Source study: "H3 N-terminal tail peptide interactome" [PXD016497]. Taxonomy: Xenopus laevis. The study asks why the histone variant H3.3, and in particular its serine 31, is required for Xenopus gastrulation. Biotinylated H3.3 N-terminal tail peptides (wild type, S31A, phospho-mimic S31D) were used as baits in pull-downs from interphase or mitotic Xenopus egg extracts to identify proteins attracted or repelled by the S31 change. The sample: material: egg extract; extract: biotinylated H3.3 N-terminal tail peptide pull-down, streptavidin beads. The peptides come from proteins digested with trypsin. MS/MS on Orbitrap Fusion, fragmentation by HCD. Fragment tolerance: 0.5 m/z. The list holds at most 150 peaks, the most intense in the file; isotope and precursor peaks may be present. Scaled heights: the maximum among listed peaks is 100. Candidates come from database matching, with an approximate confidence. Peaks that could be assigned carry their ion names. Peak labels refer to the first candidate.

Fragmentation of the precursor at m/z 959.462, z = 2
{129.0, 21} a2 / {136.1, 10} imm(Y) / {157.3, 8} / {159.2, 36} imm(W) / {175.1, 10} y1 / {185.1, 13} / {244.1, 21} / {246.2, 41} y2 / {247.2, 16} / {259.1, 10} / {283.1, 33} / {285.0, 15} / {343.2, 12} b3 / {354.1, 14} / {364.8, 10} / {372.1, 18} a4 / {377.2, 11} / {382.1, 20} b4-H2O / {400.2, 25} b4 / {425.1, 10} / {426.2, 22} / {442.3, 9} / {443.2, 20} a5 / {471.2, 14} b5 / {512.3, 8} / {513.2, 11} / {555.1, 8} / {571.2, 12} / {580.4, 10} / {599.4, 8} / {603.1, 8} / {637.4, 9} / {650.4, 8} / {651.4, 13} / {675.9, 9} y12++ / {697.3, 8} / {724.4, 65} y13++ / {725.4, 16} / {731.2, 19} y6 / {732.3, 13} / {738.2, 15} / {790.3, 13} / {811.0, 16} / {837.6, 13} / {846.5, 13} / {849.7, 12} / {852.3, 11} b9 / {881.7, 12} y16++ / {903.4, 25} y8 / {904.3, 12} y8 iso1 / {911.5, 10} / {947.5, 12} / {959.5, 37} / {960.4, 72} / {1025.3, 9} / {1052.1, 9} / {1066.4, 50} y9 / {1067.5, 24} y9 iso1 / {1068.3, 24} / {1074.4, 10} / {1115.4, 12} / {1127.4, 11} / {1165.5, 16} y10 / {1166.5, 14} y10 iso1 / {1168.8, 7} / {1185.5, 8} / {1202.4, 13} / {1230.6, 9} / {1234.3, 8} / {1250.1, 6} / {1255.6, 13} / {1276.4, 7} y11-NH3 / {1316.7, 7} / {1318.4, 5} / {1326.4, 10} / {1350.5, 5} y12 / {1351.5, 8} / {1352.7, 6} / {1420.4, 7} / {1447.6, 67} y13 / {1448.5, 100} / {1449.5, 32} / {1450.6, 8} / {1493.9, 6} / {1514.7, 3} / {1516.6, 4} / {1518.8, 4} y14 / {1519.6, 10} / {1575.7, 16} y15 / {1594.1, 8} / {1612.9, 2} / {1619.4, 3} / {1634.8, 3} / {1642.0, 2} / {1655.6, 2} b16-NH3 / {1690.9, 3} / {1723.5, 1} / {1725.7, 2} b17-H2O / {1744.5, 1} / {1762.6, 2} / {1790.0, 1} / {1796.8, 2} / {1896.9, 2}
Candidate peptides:
  GVWGAPGQVYGDQELDAR | 99%
PTMs: none; Molecular formula: C84H124N24O28; Calculated mass: 1916.9017 Da; Backbone bonds with an ion: 11 of 17; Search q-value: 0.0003; Precursor neutral mass: 1916.909 Da